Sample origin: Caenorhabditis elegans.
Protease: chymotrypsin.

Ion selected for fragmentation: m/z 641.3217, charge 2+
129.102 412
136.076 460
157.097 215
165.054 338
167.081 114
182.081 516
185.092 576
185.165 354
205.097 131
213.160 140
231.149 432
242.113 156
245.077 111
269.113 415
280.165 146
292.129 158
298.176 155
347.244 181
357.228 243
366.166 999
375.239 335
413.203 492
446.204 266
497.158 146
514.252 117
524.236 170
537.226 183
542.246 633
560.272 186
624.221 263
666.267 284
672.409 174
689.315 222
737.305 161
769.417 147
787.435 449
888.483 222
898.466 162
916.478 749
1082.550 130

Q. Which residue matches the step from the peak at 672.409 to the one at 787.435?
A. The gap equals 115.026 and corresponds to aspartate (D), which has a residue mass of 115.027.

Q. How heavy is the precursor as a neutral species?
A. It comes to 1280.629 Da, via (m/z − 1.00728) × 2.

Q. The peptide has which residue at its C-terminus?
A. Y, tyrosine.

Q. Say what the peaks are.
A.
- y1+ +Y, 182.08
- y2+ +S, 269.11
- y3+ +P, 366.17
- b3+ +KVF, 375.24
- b5++ +PS, 280.17
- b6+ +L, 672.41
- b7+ +D, 787.44
- b8+ +E, 916.48
- b3-H2O+, 357.23
- b7-H2O+, 769.42
- b8-H2O+, 898.47
- b10-H2O+, 1082.55
- a3+, 347.24
- a8+, 888.48
- int(PS-CO), 157.10
- int(PS-H2O), 167.08
- int(PS), 185.09
- int(DE), 245.08
- int(PSL), 298.18
- int(PSLD), 413.20
- int(PSLDE), 542.25
- imm Y, 136.08

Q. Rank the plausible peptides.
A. KVFPSLDEPSY [near certain]